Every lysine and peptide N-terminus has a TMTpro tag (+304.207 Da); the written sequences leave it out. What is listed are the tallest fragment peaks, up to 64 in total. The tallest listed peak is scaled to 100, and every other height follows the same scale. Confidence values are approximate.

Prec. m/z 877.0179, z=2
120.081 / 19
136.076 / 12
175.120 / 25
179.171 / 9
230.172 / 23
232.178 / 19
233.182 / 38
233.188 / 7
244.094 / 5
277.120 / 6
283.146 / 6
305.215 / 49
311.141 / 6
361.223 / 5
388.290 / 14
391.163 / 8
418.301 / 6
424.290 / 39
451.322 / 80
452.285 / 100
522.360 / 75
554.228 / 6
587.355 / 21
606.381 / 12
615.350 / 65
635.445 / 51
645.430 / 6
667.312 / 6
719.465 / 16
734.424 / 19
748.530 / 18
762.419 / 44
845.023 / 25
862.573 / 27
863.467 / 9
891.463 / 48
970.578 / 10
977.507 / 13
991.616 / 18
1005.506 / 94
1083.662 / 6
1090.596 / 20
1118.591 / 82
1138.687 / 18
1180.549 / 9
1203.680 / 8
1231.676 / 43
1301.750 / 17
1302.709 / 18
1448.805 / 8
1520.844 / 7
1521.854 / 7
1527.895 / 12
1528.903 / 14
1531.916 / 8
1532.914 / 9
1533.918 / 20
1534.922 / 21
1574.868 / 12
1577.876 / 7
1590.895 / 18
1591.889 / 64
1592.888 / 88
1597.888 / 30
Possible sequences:
* FYFENLLAK (very high)
PTMs: only the fixed ones
Elemental formula: C73[13C]14H131N13[15N]4O20
Calculated monoisotopic mass: 1752.0107 Da
Error: +6.0 ppm
Matched intensity: 65%
Bonds covered: 8 of 8
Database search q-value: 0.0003
Protein match: Calcium/calmodulin-dependent protein kinase type II subunit beta (Camk2b, P28652)
Measured neutral mass: 1752.021 Da
Order not shown by the fragments: none
Marked peaks: 451.322 y1; 522.360 y2; 635.445 y3; 748.530 y4; 862.573 y5; 991.616 y6; 1138.687 y7; 1301.750 y8; 452.285 b1; 615.350 b2; 762.419 b3; 891.463 b4; 1005.506 b5; 1118.591 b6; 1231.676 b7; 1302.709 b8; 424.290 a1; 587.355 a2; 734.424 a3; 863.467 a4; 977.507 a5; 1090.596 a6; 1203.680 a7; 244.094 int EN; 277.120 int FE; 283.146 int YF-CO; 311.141 int YF; 391.163 int FEN; 554.228 int YFEN; 120.081 F immonium; 136.076 Y immonium; 305.215 whole tag

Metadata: The specimen is from Mus musculus. Digestion protease: trypsin. Spectra were acquired by HCD fragmentation; the instrument was Orbitrap Exploris 480.